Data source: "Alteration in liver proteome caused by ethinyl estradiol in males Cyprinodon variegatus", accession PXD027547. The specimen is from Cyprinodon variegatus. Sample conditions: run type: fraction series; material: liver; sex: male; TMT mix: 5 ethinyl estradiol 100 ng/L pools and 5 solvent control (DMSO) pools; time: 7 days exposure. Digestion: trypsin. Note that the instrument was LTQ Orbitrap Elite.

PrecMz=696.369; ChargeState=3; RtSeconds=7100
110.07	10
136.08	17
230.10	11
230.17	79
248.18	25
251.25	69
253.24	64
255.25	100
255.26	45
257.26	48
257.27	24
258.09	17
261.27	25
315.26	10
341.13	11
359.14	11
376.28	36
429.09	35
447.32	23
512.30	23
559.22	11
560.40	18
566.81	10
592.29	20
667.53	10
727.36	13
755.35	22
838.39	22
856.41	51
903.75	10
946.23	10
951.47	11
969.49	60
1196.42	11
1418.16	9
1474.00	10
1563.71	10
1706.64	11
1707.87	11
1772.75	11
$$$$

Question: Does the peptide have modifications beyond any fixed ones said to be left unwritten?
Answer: Yep: a TMT 6/10/11-plex tag on the N-terminus, carbamidomethylation on C1, carbamidomethylation on C8 and a TMT 6/10/11-plex tag on K14.

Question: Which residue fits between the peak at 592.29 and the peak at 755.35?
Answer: Gap 163.06: tyrosine (Y), residue mass 163.06.

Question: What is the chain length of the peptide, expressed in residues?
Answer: The peptide has 14 residues.

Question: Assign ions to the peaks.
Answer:
- 230.17: intact tag
- 969.49: b6
- 856.41: b5
- 376.28: y1
- 447.32: y2
- 838.39: b5-H2O
- 755.35: b4
- 592.29: b3
- 560.40: y3
- 136.08: immonium Y
- 727.36: a4
- 559.22: int. PC[+57.0215]TAE
- 341.13: int. PC[+57.0215]T-H2O
- 359.14: int. PC[+57.0215]T

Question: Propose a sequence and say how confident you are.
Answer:
1) [+229.1629]-C[+57.0215]TTYTLPC[+57.0215]TAELAK[+229.1629]: confident

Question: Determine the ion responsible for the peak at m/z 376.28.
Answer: At m/z 376.28 the ion is y1, which denotes the last residue (K), charge 1+.